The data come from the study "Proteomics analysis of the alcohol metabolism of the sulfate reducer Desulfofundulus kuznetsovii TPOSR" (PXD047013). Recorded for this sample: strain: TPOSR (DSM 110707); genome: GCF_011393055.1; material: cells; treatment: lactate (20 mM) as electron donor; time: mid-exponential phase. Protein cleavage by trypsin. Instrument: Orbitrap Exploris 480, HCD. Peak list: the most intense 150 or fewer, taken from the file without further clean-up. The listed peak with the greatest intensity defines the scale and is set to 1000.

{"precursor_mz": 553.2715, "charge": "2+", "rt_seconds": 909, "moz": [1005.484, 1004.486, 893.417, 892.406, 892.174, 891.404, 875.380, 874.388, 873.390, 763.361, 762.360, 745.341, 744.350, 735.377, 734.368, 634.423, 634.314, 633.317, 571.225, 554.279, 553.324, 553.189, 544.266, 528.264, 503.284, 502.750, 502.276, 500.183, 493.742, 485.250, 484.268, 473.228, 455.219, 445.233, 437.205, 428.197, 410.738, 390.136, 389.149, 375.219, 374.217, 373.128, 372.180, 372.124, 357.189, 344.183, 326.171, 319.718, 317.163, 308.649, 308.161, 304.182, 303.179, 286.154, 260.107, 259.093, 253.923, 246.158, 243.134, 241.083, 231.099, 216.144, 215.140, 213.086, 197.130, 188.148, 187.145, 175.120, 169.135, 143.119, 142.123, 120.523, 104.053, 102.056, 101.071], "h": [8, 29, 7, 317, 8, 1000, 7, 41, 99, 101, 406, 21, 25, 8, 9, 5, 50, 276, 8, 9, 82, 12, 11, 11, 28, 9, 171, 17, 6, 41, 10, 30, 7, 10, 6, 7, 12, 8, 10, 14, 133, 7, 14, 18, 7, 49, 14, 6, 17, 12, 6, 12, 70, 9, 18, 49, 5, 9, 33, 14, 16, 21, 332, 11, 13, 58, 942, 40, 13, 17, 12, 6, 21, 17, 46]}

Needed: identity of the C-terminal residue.
R = arginine.

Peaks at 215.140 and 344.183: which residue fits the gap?
Between the peaks lies a gap of 129.043, matching glutamate (E), for which the residue mass is 129.043.

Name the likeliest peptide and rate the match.
TLEEMQAGAR
Est. probability: 99%

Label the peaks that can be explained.
175.120 [y1] | 246.158 [y2] | 303.179 [y3] | 374.217 [y4] | 502.276 [y5] | 633.317 [y6] | 317.163 [y6++] | 762.360 [y7] | 891.404 [y8] | 1004.486 [y9] | 502.750 [y9++] | 215.140 [b2] | 344.183 [b3] | 473.228 [b4] | 286.154 [y3-NH3] | 357.189 [y4-NH3] | 485.250 [y5-NH3] | 308.649 [y6-NH3++] | 744.350 [y7-H2O] | 873.390 [y8-H2O] | 437.205 [y8-H2O++] | 493.742 [y9-H2O++] | 197.130 [b2-H2O] | 326.171 [b3-H2O] | 455.219 [b4-H2O] | 187.145 [a2] | 445.233 [a4] | 544.266 [precursor-H2O++] | 231.099 [int(EE-CO)] | 241.083 [int(EE-H2O)] | 243.134 [int(LE)] | 259.093 [int(EE)] | 260.107 [int(MQ)] | 372.124 [int(EEM-H2O)] | 372.180 [int(LEE)] | 389.149 [int(EMQ)] | 390.136 [int(EEM)] | 101.071 [Imm-Q] | 102.056 [Imm-E] | 104.053 [Imm-M] | 188.148 [a2 isotope] | 216.144 [b2 isotope] | 304.182 [y3 isotope] | 373.128 [int(EEM-H2O) isotope] | 375.219 [y4 isotope] | 503.284 [y5 isotope] | 634.314 [y6 isotope] | 763.361 [y7 isotope] | 874.388 [y8-H2O isotope] | 892.406 [y8 isotope] | 893.417 [y8 2nd isotope] | 1005.484 [y9 isotope]

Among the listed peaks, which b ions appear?
b2, b3 and b4.